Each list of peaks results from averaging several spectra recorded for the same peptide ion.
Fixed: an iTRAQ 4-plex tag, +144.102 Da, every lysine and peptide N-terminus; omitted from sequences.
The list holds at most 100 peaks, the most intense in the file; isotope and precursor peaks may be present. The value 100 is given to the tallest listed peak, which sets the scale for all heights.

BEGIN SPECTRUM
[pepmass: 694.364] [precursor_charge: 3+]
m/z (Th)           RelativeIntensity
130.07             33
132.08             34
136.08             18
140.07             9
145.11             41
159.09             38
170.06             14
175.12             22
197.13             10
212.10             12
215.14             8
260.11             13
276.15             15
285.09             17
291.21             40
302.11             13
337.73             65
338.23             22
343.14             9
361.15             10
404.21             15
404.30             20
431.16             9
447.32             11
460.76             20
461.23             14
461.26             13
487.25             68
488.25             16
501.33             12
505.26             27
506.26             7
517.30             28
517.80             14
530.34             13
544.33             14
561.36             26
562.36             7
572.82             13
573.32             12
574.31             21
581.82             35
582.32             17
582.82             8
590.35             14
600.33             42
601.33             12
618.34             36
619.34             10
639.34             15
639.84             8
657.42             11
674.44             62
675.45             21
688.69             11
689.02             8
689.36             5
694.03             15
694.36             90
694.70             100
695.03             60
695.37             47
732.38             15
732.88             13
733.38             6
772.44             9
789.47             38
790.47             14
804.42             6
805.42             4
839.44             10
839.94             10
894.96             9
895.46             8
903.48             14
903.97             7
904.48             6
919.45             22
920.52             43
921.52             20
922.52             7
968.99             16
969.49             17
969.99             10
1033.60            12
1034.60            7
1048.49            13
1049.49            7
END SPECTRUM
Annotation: 175.12 y1, 447.32 y2, 561.36 y3, 674.44 y4, 337.73 y4 2+, 789.47 y5, 920.52 y6, 460.76 y6 2+, 1033.60 y7, 517.30 y7 2+, 581.82 y8 2+, 639.34 y9 2+, 732.38 y10 2+, 839.44 y12 2+, 903.48 y13 2+, 276.15 b1, 404.21 b2, 505.26 b3, 618.34 b4, 804.42 b5, 919.45 b6, 1048.49 b7, 544.33 y3-NH3, 657.42 y4-NH3, 772.44 y5-NH3, 572.82 y8-H2O 2+, 894.96 y13-NH3 2+, 487.25 b3-H2O, 600.33 b4-H2O, 590.35 a4, 688.69 precursor-NH3 3+, 694.36 precursor 3+, 197.13 TL-H2O internal, 215.14 TL internal, 302.11 WD internal, 431.16 WDE internal, 159.09 imm W, 145.11 whole tag, 338.23 y4 2+ isotope, 461.26 y6 2+ isotope, 488.25 b3-H2O isotope, 506.26 b3 isotope, 517.80 y7 2+ isotope, 562.36 y3 isotope, 573.32 y8-H2O 2+ isotope, 582.32 y8 2+ isotope, 582.82 y8 2+ 2nd isotope, 601.33 b4-H2O isotope, 619.34 b4 isotope, 639.84 y9 2+ isotope, 675.45 y4 isotope, 689.02 precursor-NH3 3+ isotope, 689.36 precursor-NH3 3+ 2nd isotope, 694.70 precursor 3+ isotope, 695.03 precursor 3+ 2nd isotope, 695.37 precursor 3+ 3rd isotope, 732.88 y10 2+ isotope, 733.38 y10 2+ 2nd isotope, 790.47 y5 isotope, 805.42 b5 isotope, 839.94 y12 2+ isotope, 895.46 y13-NH3 2+ isotope, 903.97 y13 2+ isotope, 904.48 y13 2+ 2nd isotope, 921.52 y6 isotope, 922.52 y6 2nd isotope, 1034.60 y7 isotope, 1049.49 b7 isotope
Peptide call: MQTLWDEIMDINKR
Reliability: confident
Modified residues: only the fixed ones
Formula: C85[13C]6H149N23[15N]2O26S2
Monoisotopic mass: 2080.0689 Da
Share of listed intensity explained: 81%

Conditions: Species sampled: Plasmodium falciparum. Fragmentation was carried out by HCD.